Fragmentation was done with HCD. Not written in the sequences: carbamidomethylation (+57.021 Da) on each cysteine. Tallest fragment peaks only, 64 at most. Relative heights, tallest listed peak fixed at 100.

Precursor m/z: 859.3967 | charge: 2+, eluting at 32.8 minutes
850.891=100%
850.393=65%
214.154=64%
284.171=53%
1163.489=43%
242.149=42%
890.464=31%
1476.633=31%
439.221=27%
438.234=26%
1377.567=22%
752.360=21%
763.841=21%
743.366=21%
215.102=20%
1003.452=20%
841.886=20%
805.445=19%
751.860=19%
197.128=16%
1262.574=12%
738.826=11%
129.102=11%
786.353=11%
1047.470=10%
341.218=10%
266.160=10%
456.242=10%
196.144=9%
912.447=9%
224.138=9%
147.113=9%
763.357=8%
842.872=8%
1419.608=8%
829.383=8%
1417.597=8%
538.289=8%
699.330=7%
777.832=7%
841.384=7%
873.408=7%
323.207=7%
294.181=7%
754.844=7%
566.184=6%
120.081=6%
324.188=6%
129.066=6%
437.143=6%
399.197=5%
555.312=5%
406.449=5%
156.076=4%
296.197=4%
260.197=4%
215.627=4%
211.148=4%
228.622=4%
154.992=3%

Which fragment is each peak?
{"y1 +K": 147.113, "y2 +H": 284.171, "y3 +D": 399.197, "y6 +SEK": 743.366, "y8 +ME": 1003.452, "y9 +C": 1163.489, "y11 +DV": 1377.567, "y12 +V": 1476.633, "y12++": 738.826, "b2 +QI": 242.149, "b3 +V": 341.218, "b4 +D": 456.242, "b5 +V": 555.312, "y1-H2O": 129.102, "y2-H2O": 266.160, "b2-H2O": 224.138, "b3-H2O": 323.207, "b3-NH3": 324.188, "b4-H2O": 438.234, "b4-NH3": 439.221, "b5-NH3": 538.289, "b12-NH3": 1417.597, "b13-NH3++": 777.832, "a2": 214.154, "p-H2O++": 850.393, "int. VD": 215.102, "p-H2O++ isotope": 850.891}

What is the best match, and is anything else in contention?
QIVDVCMESEKDHK - almost certain

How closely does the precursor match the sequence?
The deviation from the calculated m/z of 859.3978 is -1.3 ppm.